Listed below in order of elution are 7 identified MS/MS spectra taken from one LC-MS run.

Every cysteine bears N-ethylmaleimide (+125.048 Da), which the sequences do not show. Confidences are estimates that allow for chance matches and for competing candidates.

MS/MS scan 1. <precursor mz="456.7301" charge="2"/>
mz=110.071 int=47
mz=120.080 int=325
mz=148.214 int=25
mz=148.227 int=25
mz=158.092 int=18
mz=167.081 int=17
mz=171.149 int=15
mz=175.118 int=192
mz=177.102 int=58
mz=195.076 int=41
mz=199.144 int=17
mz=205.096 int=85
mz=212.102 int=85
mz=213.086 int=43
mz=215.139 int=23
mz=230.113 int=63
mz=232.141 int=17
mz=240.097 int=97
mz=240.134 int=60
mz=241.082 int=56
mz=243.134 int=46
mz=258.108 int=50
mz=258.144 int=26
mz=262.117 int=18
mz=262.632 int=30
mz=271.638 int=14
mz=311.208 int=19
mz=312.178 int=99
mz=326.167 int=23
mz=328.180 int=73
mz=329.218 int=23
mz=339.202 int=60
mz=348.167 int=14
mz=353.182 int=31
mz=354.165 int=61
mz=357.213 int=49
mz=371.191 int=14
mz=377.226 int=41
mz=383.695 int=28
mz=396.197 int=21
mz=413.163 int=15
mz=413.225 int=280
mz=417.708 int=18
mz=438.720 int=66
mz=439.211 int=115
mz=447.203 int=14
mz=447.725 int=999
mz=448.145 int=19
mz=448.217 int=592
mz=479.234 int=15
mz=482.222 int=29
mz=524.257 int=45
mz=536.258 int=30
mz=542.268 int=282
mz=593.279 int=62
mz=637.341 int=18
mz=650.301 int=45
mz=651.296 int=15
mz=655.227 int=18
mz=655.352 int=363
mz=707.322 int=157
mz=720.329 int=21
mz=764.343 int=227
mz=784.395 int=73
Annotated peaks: y1 +R (175.118); y2 +H (312.178); y3 +T (413.225); y4 +E (542.268); y4 2+ (271.638); y5 +L (655.352); y5 2+ (328.180); y6 +E (784.395); b2 +QE (258.108); b3 +L (371.191); y1-NH3 (158.092); y3-NH3 (396.197); y4-H2O (524.257); y4-H2O 2+ (262.632); y5-H2O (637.341); y6-H2O 2+ (383.695); b2-H2O (240.097); b2-NH3 (241.082); b3-H2O (353.182); b3-NH3 (354.165); b4-H2O (482.222); b6-H2O (720.329); a2 (230.113); p-H2O 2+ (447.725); p-NH3 2+ (448.217); int EL-CO (215.139); int EL (243.134); imm. H (110.071)
Interpretation: QELETHR, confident

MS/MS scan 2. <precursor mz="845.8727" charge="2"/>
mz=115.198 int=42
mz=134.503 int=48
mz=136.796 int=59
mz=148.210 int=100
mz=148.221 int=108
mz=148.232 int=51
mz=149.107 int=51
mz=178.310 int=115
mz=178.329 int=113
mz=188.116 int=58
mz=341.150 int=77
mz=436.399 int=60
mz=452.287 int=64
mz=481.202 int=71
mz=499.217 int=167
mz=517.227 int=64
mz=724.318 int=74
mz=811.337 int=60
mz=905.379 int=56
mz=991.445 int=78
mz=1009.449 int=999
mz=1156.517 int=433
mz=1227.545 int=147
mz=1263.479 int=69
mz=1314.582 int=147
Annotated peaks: y7 (724.318); y8 +S (811.337); y10 +PT (1009.449); y11 +F (1156.517); y12 +A (1227.545); y13 +S (1314.582); y10-H2O (991.445); b6-H2O (517.227)
Interpretation: SSTTSAFPTSSSSNDSK, fairly confident

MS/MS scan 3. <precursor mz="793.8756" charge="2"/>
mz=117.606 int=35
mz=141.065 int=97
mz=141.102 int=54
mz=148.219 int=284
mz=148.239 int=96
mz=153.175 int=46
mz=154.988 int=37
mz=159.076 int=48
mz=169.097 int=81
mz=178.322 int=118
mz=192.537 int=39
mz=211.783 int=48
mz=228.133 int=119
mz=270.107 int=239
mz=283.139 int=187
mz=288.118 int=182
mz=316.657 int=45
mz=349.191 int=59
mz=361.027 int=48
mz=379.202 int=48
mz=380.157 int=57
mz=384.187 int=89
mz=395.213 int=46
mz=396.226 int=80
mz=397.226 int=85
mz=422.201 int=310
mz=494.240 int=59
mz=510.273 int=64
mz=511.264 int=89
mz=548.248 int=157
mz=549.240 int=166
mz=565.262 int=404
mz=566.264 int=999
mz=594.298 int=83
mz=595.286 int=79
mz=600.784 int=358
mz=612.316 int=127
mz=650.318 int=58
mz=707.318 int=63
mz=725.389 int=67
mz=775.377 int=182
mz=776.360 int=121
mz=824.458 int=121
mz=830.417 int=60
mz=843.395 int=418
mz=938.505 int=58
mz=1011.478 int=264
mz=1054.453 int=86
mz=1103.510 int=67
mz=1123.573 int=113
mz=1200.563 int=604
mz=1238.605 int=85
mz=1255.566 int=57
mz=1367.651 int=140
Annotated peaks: y7 (830.417); y10 +GSE (1103.510); y11 +P (1200.563); y11 2+ (600.784); y12 2+ +V (650.318); b2 +GT (159.076); b3 +E (288.118); b2-H2O (141.065); b3-H2O (270.107)
Interpretation: GTEVPGSEHNDAFVK, fairly confident

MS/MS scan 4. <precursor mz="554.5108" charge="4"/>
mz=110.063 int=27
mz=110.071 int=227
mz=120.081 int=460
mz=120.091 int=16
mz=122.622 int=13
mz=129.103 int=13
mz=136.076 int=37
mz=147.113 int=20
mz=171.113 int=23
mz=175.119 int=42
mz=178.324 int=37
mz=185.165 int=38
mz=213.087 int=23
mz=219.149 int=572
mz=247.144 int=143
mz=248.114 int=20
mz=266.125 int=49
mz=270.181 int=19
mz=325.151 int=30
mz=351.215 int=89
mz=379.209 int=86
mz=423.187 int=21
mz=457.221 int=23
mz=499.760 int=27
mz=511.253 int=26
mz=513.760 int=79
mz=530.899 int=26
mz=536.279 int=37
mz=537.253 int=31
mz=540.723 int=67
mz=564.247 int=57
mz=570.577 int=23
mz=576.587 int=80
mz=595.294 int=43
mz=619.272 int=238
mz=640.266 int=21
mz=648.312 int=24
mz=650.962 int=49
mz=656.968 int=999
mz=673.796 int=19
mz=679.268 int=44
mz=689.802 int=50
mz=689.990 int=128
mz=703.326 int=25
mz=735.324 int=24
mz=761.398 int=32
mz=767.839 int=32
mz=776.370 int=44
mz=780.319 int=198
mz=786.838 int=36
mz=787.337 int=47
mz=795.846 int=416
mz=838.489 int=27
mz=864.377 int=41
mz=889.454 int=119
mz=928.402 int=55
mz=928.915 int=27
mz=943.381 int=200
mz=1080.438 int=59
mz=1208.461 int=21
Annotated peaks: y1 +R (175.119); y4 +EME (564.247); y5 +D (679.268); y6 +T (780.319); y7 +Y (943.381); y8 +H (1080.438); y8 2+ (540.723); y10 2+ +AQ (640.266); y11 2+ +V (689.802); y13 2+ +PD (795.846); y13 3+ (530.899); y14 2+ +H (864.377); y14 3+ (576.587); y16 2+ +GA (928.402); y16 3+ (619.272); y17 3+ +I (656.968); y18 3+ +V (689.990); b2 +FV (247.144); y13-H2O 2+ (786.838); y13-NH3 2+ (787.337); a2 (219.149); int IG (171.113); int PD (213.087); int QH (266.125); int VIG (270.181); int IGAH (379.209); int PDVAQ (511.253); int PDVAQH (648.312); imm. H (110.071); imm. F (120.081); imm. Y (136.076)
Interpretation: FVIGAHPDVAQHYTDEMER, confident

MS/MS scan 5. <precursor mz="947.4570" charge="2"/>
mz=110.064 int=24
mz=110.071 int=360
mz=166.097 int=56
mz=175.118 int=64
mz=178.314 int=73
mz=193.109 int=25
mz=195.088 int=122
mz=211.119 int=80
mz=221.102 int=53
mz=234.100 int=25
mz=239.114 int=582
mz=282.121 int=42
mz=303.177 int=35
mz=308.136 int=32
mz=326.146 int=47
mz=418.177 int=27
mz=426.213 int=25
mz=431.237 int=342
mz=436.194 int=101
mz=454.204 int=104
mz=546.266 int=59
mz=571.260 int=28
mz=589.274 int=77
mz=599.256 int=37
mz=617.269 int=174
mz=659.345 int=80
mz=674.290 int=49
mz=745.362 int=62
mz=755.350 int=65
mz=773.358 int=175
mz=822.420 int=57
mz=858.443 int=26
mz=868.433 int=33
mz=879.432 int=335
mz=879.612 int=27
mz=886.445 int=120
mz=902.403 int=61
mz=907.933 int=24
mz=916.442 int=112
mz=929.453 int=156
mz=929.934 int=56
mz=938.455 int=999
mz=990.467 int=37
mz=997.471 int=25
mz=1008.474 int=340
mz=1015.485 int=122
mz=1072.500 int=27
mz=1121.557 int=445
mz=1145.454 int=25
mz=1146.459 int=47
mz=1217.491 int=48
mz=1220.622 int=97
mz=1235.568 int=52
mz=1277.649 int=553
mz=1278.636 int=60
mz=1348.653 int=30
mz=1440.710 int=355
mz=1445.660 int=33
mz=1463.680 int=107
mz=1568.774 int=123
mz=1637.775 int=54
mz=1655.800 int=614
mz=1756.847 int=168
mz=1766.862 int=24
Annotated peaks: y1 +R (175.118); y2 +Q (303.177); y3 +Q (431.237); y4 +D (546.266); y5 +L (659.345); y7 +GY (879.432); y8 +E (1008.474); y9 +I (1121.557); y10 +V (1220.622); y11 +G (1277.649); y12 +Y (1440.710); y13 +Q (1568.774); y14 +S (1655.800); y15 +T (1756.847); b2 +HT (239.114); b3 +S (326.146); b4 +Q (454.204); b5 +Y (617.269); b6 +G (674.290); b7 +V (773.358); b8 +I (886.445); b9 +E (1015.485); b10 +G (1072.500); b11 +Y (1235.568); b12 +L (1348.653); b13 +D (1463.680); y8-H2O (990.467); b2-H2O (221.102); b3-H2O (308.136); b4-H2O (436.194); b5-H2O (599.256); b7-H2O (755.350); b8-H2O (868.433); b9-H2O (997.471); b13-H2O (1445.660); a2 (211.119); a4 (426.213); a5 (589.274); a7 (745.362); a8 (858.443); p-H2O 2+ (938.455); imm. H (110.071)
Interpretation: HTSQYGVIEGYLDQQR, confident

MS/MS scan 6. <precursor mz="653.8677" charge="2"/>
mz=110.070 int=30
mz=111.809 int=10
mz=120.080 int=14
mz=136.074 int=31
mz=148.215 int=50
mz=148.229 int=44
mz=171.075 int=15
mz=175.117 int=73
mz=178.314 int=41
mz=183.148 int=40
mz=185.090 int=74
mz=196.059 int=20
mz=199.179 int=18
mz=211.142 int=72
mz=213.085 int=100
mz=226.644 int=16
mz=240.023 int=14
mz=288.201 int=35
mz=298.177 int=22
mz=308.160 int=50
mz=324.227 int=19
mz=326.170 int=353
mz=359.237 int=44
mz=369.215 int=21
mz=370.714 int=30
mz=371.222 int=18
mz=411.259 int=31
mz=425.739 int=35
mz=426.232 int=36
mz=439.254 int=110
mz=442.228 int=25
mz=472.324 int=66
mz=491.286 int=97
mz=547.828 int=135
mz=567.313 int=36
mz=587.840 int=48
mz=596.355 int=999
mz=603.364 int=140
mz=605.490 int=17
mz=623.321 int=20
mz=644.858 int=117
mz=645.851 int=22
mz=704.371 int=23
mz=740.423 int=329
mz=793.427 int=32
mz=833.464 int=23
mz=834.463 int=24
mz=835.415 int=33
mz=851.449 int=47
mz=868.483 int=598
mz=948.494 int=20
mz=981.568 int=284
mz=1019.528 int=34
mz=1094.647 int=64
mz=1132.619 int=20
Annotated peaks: y1 +R (175.117); y2 +L (288.201); y3 +A (359.237); y4 +L (472.324); y5 +M (603.364); y6 +H (740.423); y6 2+ (370.714); y7 +Q (868.483); y8 +I (981.568); y8 2+ (491.286); y9 +L (1094.647); y9 2+ (547.828); y10 2+ +P (596.355); b2 +DP (213.085); b3 +L (326.170); b4 +I (439.254); b5 +Q (567.313); b6 +H (704.371); b7 +M (835.415); b8 +L (948.494); b9 +A (1019.528); b10 +L (1132.619); y7-NH3 (851.449); y7-NH3 2+ (426.232); y10-NH3 2+ (587.840); b3-H2O (308.160); a2 (185.090); a3 (298.177); a4 (411.259); p-H2O 2+ (644.858); int PL-CO (183.148); int PL (211.142); int PLI (324.227); imm. H (110.070)
Interpretation: DPLIQHMLALR, confident

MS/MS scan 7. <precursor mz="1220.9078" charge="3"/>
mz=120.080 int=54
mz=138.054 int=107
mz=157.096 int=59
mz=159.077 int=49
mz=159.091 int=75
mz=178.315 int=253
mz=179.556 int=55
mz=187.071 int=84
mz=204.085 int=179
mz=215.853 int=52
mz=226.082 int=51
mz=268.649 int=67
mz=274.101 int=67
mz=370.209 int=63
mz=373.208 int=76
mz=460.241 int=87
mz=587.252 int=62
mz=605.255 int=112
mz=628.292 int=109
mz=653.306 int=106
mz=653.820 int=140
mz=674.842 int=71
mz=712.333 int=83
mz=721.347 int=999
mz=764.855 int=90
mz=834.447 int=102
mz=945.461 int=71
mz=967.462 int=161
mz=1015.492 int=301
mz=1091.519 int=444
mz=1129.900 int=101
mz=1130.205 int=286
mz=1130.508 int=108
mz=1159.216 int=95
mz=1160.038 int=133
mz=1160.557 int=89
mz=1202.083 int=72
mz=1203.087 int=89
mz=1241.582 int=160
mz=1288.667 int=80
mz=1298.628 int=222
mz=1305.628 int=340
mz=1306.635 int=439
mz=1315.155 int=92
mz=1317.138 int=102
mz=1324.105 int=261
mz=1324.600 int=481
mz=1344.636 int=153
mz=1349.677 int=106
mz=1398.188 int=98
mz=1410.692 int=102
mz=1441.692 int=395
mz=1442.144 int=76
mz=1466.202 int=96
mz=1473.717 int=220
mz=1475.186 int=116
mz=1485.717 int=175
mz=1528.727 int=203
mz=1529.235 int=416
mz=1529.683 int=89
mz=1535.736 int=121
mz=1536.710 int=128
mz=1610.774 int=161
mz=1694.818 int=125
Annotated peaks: y9 (1015.492); y12 +PMT (1344.636); y13 +P (1441.692); y13 2+ (721.347); y14 +S (1528.727); y14 2+ (764.855); y21 2+ (1091.519); y22 2+ +H (1160.038); y23 2+ +Y (1241.582); y26 2+ +SII (1398.188); b2 +DA (187.071); b3 +S (274.101); b6 +PAY (605.255); y6-NH3 (653.306); y13-H2O 2+ (712.333); b6-H2O (587.252); b13-H2O (1324.600); a2 (159.077); imm. F (120.080)
Interpretation: DASPAYSSSSIIYHPPGSPFASPPMTPTFSPSHSR, fairly confident

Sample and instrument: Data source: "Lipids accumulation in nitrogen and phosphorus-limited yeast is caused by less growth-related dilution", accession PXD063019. Species listed for the study: Yarrowia lipolytica and Rhodotorula toruloides. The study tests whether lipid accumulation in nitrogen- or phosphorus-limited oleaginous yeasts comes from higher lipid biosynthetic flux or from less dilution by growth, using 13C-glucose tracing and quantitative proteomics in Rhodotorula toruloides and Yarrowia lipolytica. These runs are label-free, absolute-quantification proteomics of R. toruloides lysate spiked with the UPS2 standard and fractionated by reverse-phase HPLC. Experimental condition: strain: IFO0880; material: cells; method: label-free data-dependent acquisition, Orbitrap Fusion Lumos. Enzymatic digestion was performed using trypsin. The data were collected using HCD fragmentation.